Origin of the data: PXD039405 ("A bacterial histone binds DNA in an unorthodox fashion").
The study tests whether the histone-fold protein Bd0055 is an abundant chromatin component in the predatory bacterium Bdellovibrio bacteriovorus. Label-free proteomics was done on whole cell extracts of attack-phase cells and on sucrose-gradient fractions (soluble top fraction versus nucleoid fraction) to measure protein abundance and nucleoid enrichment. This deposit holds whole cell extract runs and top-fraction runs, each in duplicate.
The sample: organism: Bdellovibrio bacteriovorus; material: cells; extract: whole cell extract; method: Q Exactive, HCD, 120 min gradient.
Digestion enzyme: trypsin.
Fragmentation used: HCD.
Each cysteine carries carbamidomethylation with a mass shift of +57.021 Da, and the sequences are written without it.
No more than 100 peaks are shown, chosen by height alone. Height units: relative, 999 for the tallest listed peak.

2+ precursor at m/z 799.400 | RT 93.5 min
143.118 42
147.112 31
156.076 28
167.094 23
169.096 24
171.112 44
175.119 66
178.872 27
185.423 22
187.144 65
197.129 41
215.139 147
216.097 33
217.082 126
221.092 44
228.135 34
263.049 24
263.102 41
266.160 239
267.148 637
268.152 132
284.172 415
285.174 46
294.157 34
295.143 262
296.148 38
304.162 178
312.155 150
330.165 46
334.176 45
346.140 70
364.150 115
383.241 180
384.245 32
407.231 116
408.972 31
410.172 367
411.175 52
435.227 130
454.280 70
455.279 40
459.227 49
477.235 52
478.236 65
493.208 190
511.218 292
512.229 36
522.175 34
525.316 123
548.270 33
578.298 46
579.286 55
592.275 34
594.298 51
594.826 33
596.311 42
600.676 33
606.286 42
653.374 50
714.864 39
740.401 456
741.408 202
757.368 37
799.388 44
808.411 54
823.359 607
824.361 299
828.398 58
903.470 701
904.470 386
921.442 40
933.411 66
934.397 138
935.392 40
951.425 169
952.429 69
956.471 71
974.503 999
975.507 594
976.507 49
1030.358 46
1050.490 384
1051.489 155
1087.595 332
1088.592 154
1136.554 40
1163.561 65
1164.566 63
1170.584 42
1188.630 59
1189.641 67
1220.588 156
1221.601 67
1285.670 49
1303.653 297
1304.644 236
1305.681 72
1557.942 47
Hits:
1) FFDTLAYSQAAVHK - very likely
Chemical formula: C75H108N18O21 | Matched intensity: 67% | Protein's organism: Bdellovibrio bacteriovorus | Precursor neutral mass: 1596.785 Da | Stretches of unproven order: none
Marked peaks: 147.112 y1 | 284.172 y2 | 383.241 y3 | 454.280 y4 | 525.316 y5 | 653.374 y6 | 740.401 y7 | 903.470 y8 | 974.503 y9 | 1087.595 y10 | 1188.630 y11 | 594.826 y11²⁺ | 1303.653 y12 | 295.143 b2 | 410.172 b3 | 511.218 b4 | 266.160 y2-H2O | 1285.670 y12-H2O | 493.208 b4-H2O | 606.286 b5-H2O | 267.148 a2 | 143.118 int(AV-CO) | 171.112 int(AV) | 187.144 int(TL-CO) | 197.129 int(TL-H2O) | 215.139 int(TL) | 216.097 int(SQ) | 217.082 int(DT) | 263.102 int(FD) | 312.155 int(DTL-H2O) | 330.165 int(DTL) | 346.140 int(FDT-H2O) | 364.150 int(FDT) | 435.227 int(LAYS) | 477.235 int(FDTL) | 268.152 a2 iso1 | 285.174 y2 iso1 | 296.148 b2 iso1 | 384.245 y3 iso1 | 411.175 b3 iso1 | 455.279 y4 iso1 | 741.408 y7 iso1 | 904.470 y8 iso1 | 975.507 y9 iso1 | 976.507 y9 iso2 | 1088.592 y10 iso1 | 1189.641 y11 iso1